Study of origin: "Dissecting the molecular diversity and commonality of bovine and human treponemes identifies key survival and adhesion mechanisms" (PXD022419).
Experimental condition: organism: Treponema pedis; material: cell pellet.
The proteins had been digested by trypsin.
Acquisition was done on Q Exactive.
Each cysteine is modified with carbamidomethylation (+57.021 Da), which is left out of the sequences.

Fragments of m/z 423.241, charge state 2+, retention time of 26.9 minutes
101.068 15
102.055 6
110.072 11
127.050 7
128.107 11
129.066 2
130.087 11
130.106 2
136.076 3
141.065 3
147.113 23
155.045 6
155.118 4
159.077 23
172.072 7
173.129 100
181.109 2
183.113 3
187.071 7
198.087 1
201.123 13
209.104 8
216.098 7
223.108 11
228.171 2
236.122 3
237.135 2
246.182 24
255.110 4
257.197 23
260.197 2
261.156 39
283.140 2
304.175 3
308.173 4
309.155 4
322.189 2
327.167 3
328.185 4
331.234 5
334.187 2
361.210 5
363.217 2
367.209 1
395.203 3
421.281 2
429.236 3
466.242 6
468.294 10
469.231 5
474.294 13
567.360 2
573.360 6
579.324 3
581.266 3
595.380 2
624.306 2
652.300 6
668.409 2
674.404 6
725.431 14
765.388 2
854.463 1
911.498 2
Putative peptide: GNTVLDVK
Assignment confidence: 99%
Other contenders: none
Modifications: none
Calculated monoisotopic mass: 844.4654 Da
Bonds covered: 6 of 7
Protein match: RND family efflux transporter MFP subunit (TPE_0413, S6A7Y8)
Residues: 237-244
Precursor neutral mass: 844.467 Da
Residues whose order the peaks leave open: G1-N2
Peak labels: 147.11 is y1 | 246.18 is y2 | 361.21 is y3 | 474.29 is y4 | 573.36 is y5 | 674.40 is y6 | 172.07 is b2 | 130.09 is y1-NH3 | 228.17 is y2-H2O | 155.05 is b2-NH3 | 255.11 is b3-H2O | 328.19 is internal VLD | 429.24 is internal TVLD
Probably mixed in: TVSAGEGTVHALK/3 at m/z 423.90, with 201.12 is b2 | 260.20 is y2 | 331.23 is y3 | 468.29 is y4 | 567.36 is y5 | 668.41 is y6 | 725.43 is y7 | 911.50 is y9